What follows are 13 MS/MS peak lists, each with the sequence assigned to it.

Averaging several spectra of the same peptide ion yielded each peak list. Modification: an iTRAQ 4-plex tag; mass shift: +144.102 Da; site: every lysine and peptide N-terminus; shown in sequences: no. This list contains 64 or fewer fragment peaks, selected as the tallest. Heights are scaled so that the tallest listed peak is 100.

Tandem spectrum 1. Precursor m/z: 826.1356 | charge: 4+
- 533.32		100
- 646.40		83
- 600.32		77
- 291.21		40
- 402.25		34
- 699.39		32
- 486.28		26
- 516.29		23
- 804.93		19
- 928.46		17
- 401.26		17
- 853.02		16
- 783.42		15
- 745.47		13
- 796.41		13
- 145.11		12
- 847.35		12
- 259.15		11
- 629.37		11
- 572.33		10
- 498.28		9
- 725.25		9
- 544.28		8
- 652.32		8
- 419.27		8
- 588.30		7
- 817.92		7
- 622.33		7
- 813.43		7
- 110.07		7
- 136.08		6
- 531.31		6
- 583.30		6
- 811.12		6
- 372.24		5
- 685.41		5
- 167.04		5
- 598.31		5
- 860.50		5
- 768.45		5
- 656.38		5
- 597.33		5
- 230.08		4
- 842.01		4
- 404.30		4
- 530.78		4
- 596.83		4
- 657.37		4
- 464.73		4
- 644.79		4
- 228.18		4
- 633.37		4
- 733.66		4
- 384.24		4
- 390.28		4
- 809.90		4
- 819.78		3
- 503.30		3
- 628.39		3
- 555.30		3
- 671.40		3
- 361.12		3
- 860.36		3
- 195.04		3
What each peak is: 291.21: y1, 419.27: y2, 533.32: y3, 646.40: y4, 745.47: y5, 860.50: y6, 259.15: b1, 372.24: b2, 486.28: b3, 600.32: b4, 699.39: b5, 813.43: b6, 928.46: b7, 860.36: b13++, 733.66: b17+++, 853.02: b20+++, 401.26: y2-H2O, 402.25: y2-NH3, 516.29: y3-NH3, 628.39: y4-H2O, 629.37: y4-NH3, 583.30: b4-NH3, 796.41: b6-NH3, 572.33: a4, 671.40: a5, 230.08: int(ND), 361.12: int(NDM), 110.07: imm. H, 136.08: imm. Y, 145.11: whole tag
Proposed peptide: NINNVNDMNDMYHIHNDENDVINQK (99%)

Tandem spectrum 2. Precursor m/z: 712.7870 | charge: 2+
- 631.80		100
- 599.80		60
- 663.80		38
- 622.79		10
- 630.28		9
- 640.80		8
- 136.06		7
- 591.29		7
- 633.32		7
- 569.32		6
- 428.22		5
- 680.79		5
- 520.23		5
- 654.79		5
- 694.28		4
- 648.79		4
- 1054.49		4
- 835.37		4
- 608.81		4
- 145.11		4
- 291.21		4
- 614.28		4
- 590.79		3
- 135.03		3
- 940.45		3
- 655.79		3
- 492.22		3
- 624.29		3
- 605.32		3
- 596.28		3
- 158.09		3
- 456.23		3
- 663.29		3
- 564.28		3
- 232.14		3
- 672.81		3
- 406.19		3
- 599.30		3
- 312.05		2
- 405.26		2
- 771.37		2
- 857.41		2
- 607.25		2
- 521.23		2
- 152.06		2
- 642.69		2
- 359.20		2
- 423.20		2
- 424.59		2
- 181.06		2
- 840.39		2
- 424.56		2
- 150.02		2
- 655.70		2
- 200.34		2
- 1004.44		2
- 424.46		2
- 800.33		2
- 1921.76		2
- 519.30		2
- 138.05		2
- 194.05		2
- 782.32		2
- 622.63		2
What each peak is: 423.20: y3, 406.19: b2, 520.23: b3, 633.32: b4, 835.37: b6, 158.09: y1-NH3, 359.20: y3-CH4SO, 607.25: y5-H3PO4, 694.28: y6-H3PO4, 456.23: b3-CH4SO, 569.32: b4-CH4SO, 771.37: b6-CH4SO, 605.32: a4, 663.80: p-H3PO4++, 680.79: p-CH4SO++, 145.11: whole tag, 521.23: b3 iso1
Proposed peptide: NM(ox)NISDS(ph)TM(ox)R (95%)

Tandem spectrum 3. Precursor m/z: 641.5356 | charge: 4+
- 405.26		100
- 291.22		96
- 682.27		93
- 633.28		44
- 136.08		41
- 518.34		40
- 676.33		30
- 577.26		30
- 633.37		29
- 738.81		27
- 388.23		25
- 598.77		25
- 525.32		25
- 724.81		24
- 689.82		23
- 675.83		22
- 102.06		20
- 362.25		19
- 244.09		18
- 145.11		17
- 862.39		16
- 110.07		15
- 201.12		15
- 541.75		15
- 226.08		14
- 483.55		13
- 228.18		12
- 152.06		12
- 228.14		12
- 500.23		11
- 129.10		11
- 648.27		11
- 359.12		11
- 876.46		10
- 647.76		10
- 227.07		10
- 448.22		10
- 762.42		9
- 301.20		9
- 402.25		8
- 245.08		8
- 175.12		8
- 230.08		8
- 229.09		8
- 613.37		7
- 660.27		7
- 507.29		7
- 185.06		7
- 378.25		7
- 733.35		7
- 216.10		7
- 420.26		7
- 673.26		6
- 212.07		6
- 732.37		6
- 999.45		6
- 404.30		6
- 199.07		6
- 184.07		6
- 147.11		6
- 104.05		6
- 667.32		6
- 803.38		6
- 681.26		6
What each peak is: 291.22: y1, 405.26: y2, 518.34: y3, 633.37: y4, 876.46: y6, 448.22: b3, 577.26: b4, 676.33: b5, 733.35: b6, 862.39: b7, 999.45: b8, 500.23: b8++, 647.76: b10++, 388.23: y2-NH3, 541.75: b9-H3PO4++, 598.77: b10-H3PO4++, 682.27: b11-H3PO4++, 738.81: b12-H3PO4++, 216.10: int(NE-CO), 226.08: int(NE-H2O), 227.07: int(ED-H2O), 228.14: int(IN), 244.09: int(NE), 245.08: int(ED), 359.12: int(NED), 102.06: imm. E, 110.07: imm. H, 145.11: whole tag, 648.27: b10++ iso1
Proposed peptide: SSEEVGEHT(ph)NS(ph)IINEDINK (99%)

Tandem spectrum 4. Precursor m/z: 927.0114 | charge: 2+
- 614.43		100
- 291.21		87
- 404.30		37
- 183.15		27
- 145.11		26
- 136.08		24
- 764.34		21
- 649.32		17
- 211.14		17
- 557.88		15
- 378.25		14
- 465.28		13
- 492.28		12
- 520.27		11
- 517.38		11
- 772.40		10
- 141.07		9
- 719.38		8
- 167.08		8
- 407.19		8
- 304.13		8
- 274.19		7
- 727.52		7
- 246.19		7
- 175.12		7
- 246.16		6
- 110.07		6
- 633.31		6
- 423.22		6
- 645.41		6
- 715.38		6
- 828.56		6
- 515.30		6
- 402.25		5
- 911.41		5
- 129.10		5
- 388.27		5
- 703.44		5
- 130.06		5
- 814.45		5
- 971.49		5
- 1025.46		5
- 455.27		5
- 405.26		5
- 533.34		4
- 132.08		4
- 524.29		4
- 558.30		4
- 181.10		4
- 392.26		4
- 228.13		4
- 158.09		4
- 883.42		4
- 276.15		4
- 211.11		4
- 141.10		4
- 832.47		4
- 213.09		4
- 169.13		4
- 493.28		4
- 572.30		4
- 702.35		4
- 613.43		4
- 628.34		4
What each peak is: 291.21: y1, 404.30: y2, 517.38: y3, 614.43: y4, 727.52: y5, 828.56: y6, 276.15: b1, 407.19: b2, 520.27: b3, 649.32: b4, 764.34: b5, 911.41: b6, 1025.46: b7, 274.19: y1-NH3, 492.28: a3, 883.42: a6, 183.15: int(LP-CO), 211.14: int(LP), 145.11: whole tag, 493.28: a3 iso1
Proposed peptide: MMLEDFNTLPLIK (99%)

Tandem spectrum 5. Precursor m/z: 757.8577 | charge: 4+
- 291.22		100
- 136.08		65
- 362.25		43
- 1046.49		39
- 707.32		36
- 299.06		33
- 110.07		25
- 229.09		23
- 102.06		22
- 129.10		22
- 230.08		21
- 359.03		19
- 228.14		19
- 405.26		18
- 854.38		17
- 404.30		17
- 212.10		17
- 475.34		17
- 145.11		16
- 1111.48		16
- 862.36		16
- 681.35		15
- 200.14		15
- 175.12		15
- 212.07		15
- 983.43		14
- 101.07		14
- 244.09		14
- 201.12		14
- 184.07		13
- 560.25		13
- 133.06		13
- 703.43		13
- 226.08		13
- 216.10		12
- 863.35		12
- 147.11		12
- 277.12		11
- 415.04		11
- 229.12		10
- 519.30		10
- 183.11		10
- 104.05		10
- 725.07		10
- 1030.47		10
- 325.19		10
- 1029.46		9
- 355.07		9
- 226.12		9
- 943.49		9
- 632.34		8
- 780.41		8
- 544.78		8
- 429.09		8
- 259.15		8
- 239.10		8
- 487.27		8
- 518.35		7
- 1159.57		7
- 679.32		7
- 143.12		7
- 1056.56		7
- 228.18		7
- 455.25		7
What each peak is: 291.22: y1, 362.25: y2, 475.34: y3, 703.43: y5, 259.15: b1, 862.36: b6, 102.06: imm. E, 104.05: imm. M, 145.11: whole tag, 863.35: b6 iso1
Proposed peptide: NM(ox)NNNNIGNNNTTVFENMENNLAK (85%)

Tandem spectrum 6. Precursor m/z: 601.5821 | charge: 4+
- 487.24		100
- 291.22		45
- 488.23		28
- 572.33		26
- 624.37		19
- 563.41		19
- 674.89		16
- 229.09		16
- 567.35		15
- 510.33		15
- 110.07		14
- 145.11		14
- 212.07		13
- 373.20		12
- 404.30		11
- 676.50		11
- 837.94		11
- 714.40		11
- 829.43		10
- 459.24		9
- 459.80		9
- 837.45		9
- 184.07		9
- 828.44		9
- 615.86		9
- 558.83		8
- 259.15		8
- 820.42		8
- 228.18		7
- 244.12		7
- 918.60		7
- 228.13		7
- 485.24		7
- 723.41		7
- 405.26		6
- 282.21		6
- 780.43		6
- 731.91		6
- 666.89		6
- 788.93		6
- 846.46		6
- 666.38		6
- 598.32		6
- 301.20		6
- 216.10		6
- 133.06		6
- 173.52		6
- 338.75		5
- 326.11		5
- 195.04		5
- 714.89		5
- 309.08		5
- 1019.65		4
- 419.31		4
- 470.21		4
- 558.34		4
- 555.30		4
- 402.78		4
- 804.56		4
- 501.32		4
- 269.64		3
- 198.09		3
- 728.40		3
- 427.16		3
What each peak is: 291.22: y1, 563.41: y2, 282.21: y2++, 676.50: y3, 338.75: y3++, 804.56: y4, 402.78: y4++, 918.60: y5, 459.80: y5++, 1019.65: y6, 510.33: y6++, 567.35: y7++, 624.37: y8++, 674.89: y9++, 731.91: y10++, 788.93: y11++, 259.15: b1, 373.20: b2, 487.24: b3, 501.32: y6-H2O++, 558.34: y7-H2O++, 558.83: y7-NH3++, 615.86: y8-NH3++, 666.38: y9-NH3++, 723.41: y10-NH3++, 780.43: y11-NH3++, 837.45: y12-NH3++, 470.21: b3-NH3, 459.24: a3, 198.09: int(NT-H2O), 216.10: int(NT), 228.13: int(NI), 229.09: int(NN), 145.11: whole tag, 666.89: y9-NH3++ iso1, 837.94: y12-NH3++ iso1
Proposed peptide: NNNIINNNTNNTNQIKK (99%)

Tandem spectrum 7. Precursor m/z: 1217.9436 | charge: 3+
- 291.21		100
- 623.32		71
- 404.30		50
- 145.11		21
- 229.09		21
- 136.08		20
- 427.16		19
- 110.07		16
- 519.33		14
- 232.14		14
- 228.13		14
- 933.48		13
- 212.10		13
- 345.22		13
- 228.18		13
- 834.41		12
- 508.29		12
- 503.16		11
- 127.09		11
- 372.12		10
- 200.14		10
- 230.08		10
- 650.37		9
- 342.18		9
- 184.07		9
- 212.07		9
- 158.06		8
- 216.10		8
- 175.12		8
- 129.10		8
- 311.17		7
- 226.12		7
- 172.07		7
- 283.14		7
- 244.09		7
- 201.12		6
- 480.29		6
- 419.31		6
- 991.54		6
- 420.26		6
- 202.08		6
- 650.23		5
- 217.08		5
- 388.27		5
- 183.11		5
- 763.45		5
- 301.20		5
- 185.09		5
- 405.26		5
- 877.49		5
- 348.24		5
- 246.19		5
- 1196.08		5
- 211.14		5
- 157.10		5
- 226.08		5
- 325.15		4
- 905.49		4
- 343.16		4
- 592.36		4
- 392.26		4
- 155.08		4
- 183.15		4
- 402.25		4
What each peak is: 291.21: y1, 404.30: y2, 519.33: y3, 650.37: y4, 763.45: y5, 877.49: y6, 991.54: y7, 232.14: b1, 345.22: b2, 508.29: b3, 623.32: b4, 834.41: b6, 933.48: b7, 480.29: a3, 905.49: a7, 200.14: int(LN-CO), 202.08: int(DN-CO), 212.10: int(PN), 216.10: int(NT), 217.08: int(TD), 228.13: int(LN), 229.09: int(NN), 230.08: int(DN), 311.17: int(PNV), 342.18: int(LNN), 343.16: int(DNI), 136.08: imm. Y, 145.11: whole tag
Proposed peptide: SIYDPNVLNNNNTTTDNIATNNLNNLMDIK (90%)

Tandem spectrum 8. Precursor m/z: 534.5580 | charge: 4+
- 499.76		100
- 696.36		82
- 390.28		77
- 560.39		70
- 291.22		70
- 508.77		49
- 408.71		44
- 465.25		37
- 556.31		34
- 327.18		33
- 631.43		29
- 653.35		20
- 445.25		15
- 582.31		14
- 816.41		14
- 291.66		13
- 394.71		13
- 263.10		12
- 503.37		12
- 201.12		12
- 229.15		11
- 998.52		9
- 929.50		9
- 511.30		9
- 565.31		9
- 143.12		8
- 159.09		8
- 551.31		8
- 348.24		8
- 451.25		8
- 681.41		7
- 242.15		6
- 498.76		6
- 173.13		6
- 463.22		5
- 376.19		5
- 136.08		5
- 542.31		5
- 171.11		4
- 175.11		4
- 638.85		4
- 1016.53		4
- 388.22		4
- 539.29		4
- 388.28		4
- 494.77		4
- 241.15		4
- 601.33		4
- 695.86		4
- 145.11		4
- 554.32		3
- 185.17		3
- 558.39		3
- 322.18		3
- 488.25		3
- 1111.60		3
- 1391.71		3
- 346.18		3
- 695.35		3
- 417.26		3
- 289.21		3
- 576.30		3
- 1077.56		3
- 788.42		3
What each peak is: 291.22: y1, 390.28: y2, 503.37: y3, 560.39: y4, 631.43: y5, 445.25: b3, 582.31: b4, 291.66: b4++, 653.35: b5, 327.18: b5++, 816.41: b6, 408.71: b6++, 929.50: b7, 465.25: b7++, 1016.53: b8, 508.77: b8++, 565.31: b9++, 638.85: b10++, 1391.71: b11, 696.36: b11++, 788.42: b13++, 998.52: b8-H2O, 499.76: b8-H2O++, 1111.60: b9-H2O, 556.31: b9-H2O++, 417.26: a3, 554.32: a4, 143.12: int(GL-CO), 171.11: int(GL), 173.13: int(LS-CO), 201.12: int(LS), 242.15: int(IAG), 263.10: int(FD), 376.19: int(IFD), 463.22: int(SIFD), 136.08: imm. Y, 145.11: whole tag
Proposed peptide: SNVHAYLSIFDIAGLVK (99%)

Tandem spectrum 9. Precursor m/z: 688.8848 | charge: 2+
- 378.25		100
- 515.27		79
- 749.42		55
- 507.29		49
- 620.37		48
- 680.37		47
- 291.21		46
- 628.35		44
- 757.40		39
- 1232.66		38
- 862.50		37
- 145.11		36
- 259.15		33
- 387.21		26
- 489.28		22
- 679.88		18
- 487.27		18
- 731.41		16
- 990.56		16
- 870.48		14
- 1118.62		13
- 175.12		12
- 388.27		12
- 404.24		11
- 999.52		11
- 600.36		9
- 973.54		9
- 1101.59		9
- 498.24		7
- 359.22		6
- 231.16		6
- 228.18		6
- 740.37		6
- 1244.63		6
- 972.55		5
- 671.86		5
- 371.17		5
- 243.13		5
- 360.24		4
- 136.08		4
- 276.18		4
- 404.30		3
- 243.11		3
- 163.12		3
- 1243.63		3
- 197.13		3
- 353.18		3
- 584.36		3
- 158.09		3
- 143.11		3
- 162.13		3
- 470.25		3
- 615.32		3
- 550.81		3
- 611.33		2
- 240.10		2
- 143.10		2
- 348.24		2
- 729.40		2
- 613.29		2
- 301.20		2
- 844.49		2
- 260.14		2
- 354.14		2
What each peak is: 291.21: y1, 378.25: y2, 507.29: y3, 620.37: y4, 749.42: y5, 862.50: y6, 990.56: y7, 1118.62: y8, 259.15: b1, 387.21: b2, 515.27: b3, 628.35: b4, 757.40: b5, 870.48: b6, 999.52: b7, 360.24: y2-H2O, 489.28: y3-H2O, 731.41: y5-H2O, 844.49: y6-H2O, 972.55: y7-H2O, 973.54: y7-NH3, 1101.59: y8-NH3, 550.81: y8-H2O++, 498.24: b3-NH3, 611.33: b4-NH3, 740.37: b5-NH3, 231.16: a1, 359.22: a2, 487.27: a3, 600.36: a4, 729.40: a5, 679.88: p-H2O++, 680.37: p-NH3++, 243.13: int(IE), 145.11: whole tag
Proposed peptide: NQQIEIESK (99%)

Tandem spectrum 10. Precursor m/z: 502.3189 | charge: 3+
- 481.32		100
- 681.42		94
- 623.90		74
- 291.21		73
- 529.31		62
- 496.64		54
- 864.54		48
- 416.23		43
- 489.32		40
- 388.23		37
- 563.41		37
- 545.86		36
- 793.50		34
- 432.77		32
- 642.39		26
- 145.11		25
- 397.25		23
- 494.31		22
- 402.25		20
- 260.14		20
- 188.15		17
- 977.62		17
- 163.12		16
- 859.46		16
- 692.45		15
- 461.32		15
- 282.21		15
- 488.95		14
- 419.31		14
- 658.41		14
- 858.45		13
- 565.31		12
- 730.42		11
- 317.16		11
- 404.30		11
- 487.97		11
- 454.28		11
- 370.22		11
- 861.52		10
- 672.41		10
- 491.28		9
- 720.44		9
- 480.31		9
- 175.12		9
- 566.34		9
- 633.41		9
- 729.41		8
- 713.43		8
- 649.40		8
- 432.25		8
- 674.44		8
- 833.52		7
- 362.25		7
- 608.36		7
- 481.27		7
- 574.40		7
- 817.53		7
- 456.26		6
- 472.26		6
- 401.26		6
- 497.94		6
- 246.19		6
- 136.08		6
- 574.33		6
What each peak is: 291.21: y1, 563.41: y2, 282.21: y2++, 692.45: y3, 793.50: y4, 397.25: y4++, 864.54: y5, 432.77: y5++, 977.62: y6, 489.32: y6++, 545.86: y7++, 623.90: y9++, 674.44: y3-H2O, 480.31: y6-H2O++, 496.64: p-NH3+++, 574.33: int(ATEK), 145.11: whole tag
Proposed peptide: NGVIIATEKK (99%)

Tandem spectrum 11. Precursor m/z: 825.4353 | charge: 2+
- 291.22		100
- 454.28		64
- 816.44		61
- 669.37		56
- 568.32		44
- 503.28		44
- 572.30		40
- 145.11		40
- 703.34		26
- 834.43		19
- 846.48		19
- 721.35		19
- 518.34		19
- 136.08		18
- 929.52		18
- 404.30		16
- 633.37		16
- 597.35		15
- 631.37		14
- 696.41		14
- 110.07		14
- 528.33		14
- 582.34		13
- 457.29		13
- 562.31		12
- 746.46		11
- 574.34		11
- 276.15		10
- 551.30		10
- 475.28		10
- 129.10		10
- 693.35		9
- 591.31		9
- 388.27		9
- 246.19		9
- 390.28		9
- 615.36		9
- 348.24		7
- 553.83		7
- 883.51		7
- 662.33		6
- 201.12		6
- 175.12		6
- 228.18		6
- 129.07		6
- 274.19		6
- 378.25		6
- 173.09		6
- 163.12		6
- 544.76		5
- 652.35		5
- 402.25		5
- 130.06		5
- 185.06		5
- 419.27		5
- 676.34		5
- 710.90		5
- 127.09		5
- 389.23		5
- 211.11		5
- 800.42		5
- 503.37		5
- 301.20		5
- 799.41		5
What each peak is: 291.22: y1, 454.28: y2, 568.32: y3, 669.37: y4, 816.44: y5, 929.52: y6, 276.15: b1, 389.23: b2, 503.28: b3, 721.35: b5, 834.43: b6, 274.19: y1-NH3, 551.30: y3-NH3, 799.41: y5-NH3, 572.30: b4-H2O, 703.34: b5-H2O, 475.28: a3, 693.35: a5, 136.08: imm. Y, 145.11: whole tag, 800.42: y5-NH3 iso1
Proposed peptide: MLNSMIFTNYK (99%)

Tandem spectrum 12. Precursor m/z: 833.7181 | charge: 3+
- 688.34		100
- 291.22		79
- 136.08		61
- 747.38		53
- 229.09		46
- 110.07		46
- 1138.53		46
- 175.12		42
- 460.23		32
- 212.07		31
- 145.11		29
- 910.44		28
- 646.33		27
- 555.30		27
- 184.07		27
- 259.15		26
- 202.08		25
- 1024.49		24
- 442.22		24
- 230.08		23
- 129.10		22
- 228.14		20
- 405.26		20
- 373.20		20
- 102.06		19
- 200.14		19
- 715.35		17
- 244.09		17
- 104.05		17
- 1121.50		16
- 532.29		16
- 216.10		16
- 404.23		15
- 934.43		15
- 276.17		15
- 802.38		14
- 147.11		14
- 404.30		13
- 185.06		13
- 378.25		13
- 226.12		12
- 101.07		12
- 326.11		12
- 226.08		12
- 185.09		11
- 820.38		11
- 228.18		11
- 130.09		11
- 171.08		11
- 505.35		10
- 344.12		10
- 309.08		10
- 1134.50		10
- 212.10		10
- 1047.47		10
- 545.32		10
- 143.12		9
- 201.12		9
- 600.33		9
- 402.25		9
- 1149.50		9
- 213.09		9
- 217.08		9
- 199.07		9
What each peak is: 175.12: y1, 276.17: y2, 404.23: y3, 532.29: y4, 646.33: y5, 747.38: y6, 910.44: y7, 1024.49: y8, 1138.53: y9, 259.15: b1, 373.20: b2, 460.23: b3, 688.34: b5, 1047.47: b8, 1134.50: b9, 1121.50: y9-NH3, 442.22: b3-H2O, 555.30: b4-H2O, 184.07: int(NS-H2O), 200.14: int(NI-CO), 201.12: int(SI), 202.08: int(NS), 216.10: int(TN), 228.14: int(NI), 229.09: int(NN), 101.07: imm. Q, 104.05: imm. M, 136.08: imm. Y, 145.11: whole tag
Proposed peptide: NNSIDMNNSNINNYTNQQTR (99%)

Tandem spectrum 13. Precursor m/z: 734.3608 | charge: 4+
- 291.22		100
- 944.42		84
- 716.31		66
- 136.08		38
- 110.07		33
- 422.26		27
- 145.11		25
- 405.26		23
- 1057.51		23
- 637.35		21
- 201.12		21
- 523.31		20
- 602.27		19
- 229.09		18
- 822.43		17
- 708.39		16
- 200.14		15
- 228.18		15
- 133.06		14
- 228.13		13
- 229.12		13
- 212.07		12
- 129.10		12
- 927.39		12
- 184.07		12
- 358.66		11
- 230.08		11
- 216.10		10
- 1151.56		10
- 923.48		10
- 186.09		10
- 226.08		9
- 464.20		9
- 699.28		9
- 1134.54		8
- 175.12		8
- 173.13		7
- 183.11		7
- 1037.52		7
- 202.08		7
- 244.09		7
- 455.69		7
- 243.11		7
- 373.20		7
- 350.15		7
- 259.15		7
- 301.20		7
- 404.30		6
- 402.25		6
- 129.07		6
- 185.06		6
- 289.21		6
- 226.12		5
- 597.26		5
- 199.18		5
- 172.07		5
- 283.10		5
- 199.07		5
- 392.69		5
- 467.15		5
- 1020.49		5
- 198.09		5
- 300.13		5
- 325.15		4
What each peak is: 291.22: y1, 422.26: y2, 523.31: y3, 637.35: y4, 708.39: y5, 822.43: y6, 923.48: y7, 1037.52: y8, 1151.56: y9, 259.15: b1, 373.20: b2, 602.27: b4, 716.31: b5, 944.42: b7, 1057.51: b8, 1020.49: y8-NH3, 1134.54: y9-NH3, 699.28: b5-NH3, 927.39: b7-NH3, 172.07: int(NG), 173.13: int(IS-CO), 183.11: int(IS-H2O), 184.07: int(SN-H2O), 186.09: int(GQ), 198.09: int(NT-H2O), 200.14: int(NI-CO), 201.12: int(IS), 202.08: int(SN), 216.10: int(NT), 228.13: int(NI), 229.09: int(NN), 229.12: int(ID), 230.08: int(ND), 243.11: int(QN), 300.13: int(NGQ), 145.11: whole tag
Proposed peptide: NNDNNIDIISNGQNINNTNANTMK (99%)

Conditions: This sample is of Plasmodium falciparum origin. Precursors were fragmented using HCD.